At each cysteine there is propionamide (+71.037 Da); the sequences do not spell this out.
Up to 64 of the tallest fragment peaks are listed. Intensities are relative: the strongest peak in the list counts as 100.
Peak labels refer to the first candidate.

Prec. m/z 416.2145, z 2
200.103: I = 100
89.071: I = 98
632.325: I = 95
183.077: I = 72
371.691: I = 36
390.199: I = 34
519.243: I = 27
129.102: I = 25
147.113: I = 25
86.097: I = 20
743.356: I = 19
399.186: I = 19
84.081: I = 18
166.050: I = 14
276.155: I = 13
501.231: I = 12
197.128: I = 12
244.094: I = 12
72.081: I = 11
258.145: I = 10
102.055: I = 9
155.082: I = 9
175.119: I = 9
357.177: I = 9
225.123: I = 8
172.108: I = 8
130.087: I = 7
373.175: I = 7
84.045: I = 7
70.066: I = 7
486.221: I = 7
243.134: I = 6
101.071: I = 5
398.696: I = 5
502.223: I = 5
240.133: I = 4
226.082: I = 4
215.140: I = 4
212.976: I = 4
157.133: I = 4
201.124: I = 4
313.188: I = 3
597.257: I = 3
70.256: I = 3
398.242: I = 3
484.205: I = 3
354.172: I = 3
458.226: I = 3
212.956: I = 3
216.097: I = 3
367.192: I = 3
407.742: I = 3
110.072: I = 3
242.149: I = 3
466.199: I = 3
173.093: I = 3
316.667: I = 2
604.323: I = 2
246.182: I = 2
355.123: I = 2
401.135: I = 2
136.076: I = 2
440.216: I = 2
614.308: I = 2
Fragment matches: y1 at 147.113, y2 at 276.155, y3 at 390.199, y4 at 519.243, y5 at 632.325, y5++ at 316.667, b2 at 200.103, b3 at 313.188, y1-H2O at 129.102, y1-NH3 at 130.087, y2-H2O at 258.145, y3-NH3 at 373.175, y4-H2O at 501.231, y6-NH3 at 743.356, y6-H2O++ at 371.691, b2-NH3 at 183.077, a2 at 172.108, internal-LE-CO at 215.140, internal-EN-CO at 216.097, internal-LE-H2O at 225.123, internal-EN-H2O at 226.082, internal-QL at 242.149, internal-LE at 243.134, internal-EN at 244.094, internal-LEN at 357.177, internal-LENE at 486.221, imm E-H2O at 84.045, imm K-NH3 at 84.081, imm L/I at 86.097, imm Q at 101.071, imm E at 102.055
Proposed peptides:
1) AQLENEK (99%)
Modifications: none
Calculated monoisotopic mass: 830.4134 Da
Error: +1.3 ppm
Bond coverage: 5 of 6
Observed mass: 830.414 Da
Residues whose order the peaks leave open: A1-Q2

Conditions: Material from Bos taurus was analysed. Sample details: strain: German Holstein; material: kidney cortex and medulla; medium: total mixed ration, 15% crude protein. The peptides result from digestion with trypsin. MS/MS acquired on Q Exactive HF.